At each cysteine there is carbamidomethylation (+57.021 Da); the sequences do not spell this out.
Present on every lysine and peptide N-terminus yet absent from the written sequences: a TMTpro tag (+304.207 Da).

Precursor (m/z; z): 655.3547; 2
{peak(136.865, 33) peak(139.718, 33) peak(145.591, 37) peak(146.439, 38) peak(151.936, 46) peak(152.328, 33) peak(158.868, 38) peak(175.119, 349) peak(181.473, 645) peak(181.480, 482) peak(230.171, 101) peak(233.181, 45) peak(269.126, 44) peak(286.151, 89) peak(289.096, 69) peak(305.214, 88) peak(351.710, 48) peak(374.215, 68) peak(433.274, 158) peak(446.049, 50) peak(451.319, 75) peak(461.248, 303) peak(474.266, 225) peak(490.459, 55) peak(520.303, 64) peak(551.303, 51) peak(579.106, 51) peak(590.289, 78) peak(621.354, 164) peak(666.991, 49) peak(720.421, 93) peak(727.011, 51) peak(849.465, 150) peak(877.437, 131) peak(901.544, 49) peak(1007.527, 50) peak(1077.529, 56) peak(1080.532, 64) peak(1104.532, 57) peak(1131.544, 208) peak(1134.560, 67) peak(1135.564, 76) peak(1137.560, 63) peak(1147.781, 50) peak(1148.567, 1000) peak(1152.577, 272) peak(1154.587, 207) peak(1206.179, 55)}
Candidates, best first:
#1 QSTVESAQR - 99%
Elemental formula: C47[13C]7H93N15[15N]2O20
Theoretical neutral mass: 1308.6958 Da
Error: -0.8 ppm
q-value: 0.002
Protein match: C-1-tetrahydrofolate synthase, cytoplasmic (Mthfd1, Q922D8)
Location: 285-293
Neutral mass: 1308.695 Da
Marked peaks:
{peak(136.865, 33)(?) peak(139.718, 33)(?) peak(145.591, 37)(?) peak(146.439, 38)(?) peak(151.936, 46)(?) peak(152.328, 33)(?) peak(158.868, 38)(?) peak(175.119, 349)(y1) peak(181.473, 645)(?) peak(181.480, 482)(?) peak(230.171, 101)(?) peak(233.181, 45)(?) peak(269.126, 44)(?) peak(286.151, 89)(y2-NH3) peak(289.096, 69)(?) peak(305.214, 88)(whole tag) peak(351.710, 48)(?) peak(374.215, 68)(y3) peak(433.274, 158)(b1) peak(446.049, 50)(?) peak(451.319, 75)(?) peak(461.248, 303)(y4) peak(474.266, 225)(?) peak(490.459, 55)(?) peak(520.303, 64)(b2) peak(551.303, 51)(?) peak(579.106, 51)(?) peak(590.289, 78)(y5) peak(621.354, 164)(b3) peak(666.991, 49)(?) peak(720.421, 93)(b4) peak(727.011, 51)(?) peak(849.465, 150)(b5) peak(877.437, 131)(y8) peak(901.544, 49)(?) peak(1007.527, 50)(b7) peak(1077.529, 56)(?) peak(1080.532, 64)(?) peak(1104.532, 57)(?) peak(1131.544, 208)(?) peak(1134.560, 67)(?) peak(1135.564, 76)(?) peak(1137.560, 63)(?) peak(1147.781, 50)(?) peak(1148.567, 1000)(?) peak(1152.577, 272)(?) peak(1154.587, 207)(?) peak(1206.179, 55)(?)}

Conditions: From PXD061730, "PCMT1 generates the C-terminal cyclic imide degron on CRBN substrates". Organisms in this study: Homo sapiens and Mus musculus. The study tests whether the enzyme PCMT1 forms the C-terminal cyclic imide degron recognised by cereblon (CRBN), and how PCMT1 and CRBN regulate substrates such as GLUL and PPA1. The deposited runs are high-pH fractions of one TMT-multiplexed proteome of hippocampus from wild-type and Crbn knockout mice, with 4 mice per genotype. Recorded for this sample: run type: fraction series; material: hippocampus; tmt channels: wild type and Crbn knockout mice (4 each); fraction: 10. Proteolytic enzyme: trypsin. Acquired on Orbitrap Eclipse with HCD.